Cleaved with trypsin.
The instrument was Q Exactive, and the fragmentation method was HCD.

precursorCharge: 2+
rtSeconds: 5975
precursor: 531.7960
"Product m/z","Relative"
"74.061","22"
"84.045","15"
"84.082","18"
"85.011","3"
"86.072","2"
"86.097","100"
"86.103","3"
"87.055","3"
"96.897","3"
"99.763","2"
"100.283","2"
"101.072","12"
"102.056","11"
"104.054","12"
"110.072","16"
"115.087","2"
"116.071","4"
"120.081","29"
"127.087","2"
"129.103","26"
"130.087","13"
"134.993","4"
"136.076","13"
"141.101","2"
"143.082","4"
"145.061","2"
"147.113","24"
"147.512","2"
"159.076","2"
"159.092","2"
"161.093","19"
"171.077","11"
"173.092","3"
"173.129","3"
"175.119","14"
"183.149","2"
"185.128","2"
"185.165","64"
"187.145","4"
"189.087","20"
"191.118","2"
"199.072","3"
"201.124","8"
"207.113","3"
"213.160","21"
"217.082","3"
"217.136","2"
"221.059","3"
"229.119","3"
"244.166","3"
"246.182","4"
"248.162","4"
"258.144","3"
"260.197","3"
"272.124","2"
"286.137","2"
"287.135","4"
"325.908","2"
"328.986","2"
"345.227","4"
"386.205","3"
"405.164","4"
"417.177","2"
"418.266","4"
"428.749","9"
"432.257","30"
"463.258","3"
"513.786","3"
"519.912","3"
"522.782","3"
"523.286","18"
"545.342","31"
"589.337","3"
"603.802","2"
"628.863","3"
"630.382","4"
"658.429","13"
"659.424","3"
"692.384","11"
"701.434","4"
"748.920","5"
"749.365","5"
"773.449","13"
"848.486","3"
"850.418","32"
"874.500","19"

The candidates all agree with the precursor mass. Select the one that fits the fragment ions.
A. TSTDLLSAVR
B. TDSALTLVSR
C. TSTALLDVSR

Answer: A
Counting the matched b and y ions gives 9 for A, 2 for B and 5 for C.

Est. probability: 0.99
Fragment assignments: 86.097 -> imm L/I | 545.342 -> y5 | 432.257 -> y4 | 74.061 -> a1 | 189.087 -> b2 | 161.093 -> a2 | 874.500 -> y8 | 523.286 -> precursor-NH3 2+ | 175.119 -> y1 | 658.429 -> y6 | 773.449 -> y7 | 171.077 -> b2-H2O | 428.749 -> y8-H2O 2+ | 201.124 -> int. LS | 405.164 -> b4 | 345.227 -> y3 | 217.082 -> int. TD | 522.782 -> precursor-H2O 2+ | 199.072 -> int. TD-H2O | 229.119 -> int. DL | 173.129 -> int. LS-CO | 258.144 -> int. SAV | 272.124 -> b3-H2O | 159.076 -> int. SA